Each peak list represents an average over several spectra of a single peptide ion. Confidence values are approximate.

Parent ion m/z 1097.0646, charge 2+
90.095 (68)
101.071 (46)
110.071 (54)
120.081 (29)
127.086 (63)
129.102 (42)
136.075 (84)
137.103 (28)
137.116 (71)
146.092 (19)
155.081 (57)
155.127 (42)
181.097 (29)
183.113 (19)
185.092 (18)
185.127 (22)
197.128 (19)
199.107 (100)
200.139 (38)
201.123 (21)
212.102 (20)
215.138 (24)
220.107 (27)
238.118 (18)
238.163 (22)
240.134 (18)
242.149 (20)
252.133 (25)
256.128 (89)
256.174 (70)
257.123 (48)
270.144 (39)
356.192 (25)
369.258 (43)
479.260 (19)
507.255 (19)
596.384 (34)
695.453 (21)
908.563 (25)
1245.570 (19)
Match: GPM[Carbamidomethyl]SSLY[Carbamidomethyl]GSDALGGVVNIITK (40%); GPMSSLY[Carbamidomethyl]GSD[Carbamidomethyl]ALGGVVNIITK (15%)
Assignments, assuming the first: a2 = 127.09, y1-H2O = 129.10, Imm-Y = 136.08, b2 = 155.08

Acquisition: Organism: Escherichia coli. MS2 fragmentation method: HCD.